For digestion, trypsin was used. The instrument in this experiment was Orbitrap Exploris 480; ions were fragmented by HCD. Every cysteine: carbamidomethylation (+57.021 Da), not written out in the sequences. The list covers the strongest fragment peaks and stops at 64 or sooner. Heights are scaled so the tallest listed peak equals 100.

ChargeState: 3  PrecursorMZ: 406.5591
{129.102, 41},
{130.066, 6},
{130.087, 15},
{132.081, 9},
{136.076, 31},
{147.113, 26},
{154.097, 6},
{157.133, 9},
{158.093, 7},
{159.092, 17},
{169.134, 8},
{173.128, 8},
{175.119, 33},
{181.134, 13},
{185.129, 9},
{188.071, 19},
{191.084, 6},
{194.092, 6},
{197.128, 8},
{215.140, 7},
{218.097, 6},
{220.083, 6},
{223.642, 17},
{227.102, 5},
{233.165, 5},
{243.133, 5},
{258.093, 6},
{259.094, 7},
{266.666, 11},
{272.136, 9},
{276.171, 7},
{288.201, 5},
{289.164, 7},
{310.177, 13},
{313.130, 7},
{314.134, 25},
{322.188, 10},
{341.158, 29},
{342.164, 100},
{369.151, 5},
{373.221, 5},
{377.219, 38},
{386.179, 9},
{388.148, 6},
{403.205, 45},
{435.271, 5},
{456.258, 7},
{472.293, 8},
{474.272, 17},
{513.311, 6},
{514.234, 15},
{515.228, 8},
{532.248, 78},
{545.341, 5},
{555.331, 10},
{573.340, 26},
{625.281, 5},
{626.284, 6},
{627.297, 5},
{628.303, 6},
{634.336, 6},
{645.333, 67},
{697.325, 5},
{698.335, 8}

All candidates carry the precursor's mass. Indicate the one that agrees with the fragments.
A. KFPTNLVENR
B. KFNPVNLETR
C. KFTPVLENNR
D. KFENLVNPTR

C
Count the b and y ions that match: 5 for A, 2 for B, 9 for C and 3 for D.

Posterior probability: 0.99
Peak annotations: y1-NH3 (158.093), int PV-CO (169.134), y1 (175.119), int PV (197.128), int LE-CO (215.140), int LE (243.133), y2-NH3 (272.136), b2 (276.171), y2 (289.164), b3 (377.219), y3-NH3 (386.179), y3 (403.205), b4-H2O (456.258), b4 (474.272), y4-H2O (514.234), y4 (532.248), b5-H2O (555.331), b5 (573.340), y5-NH3 (628.303), y5 (645.333)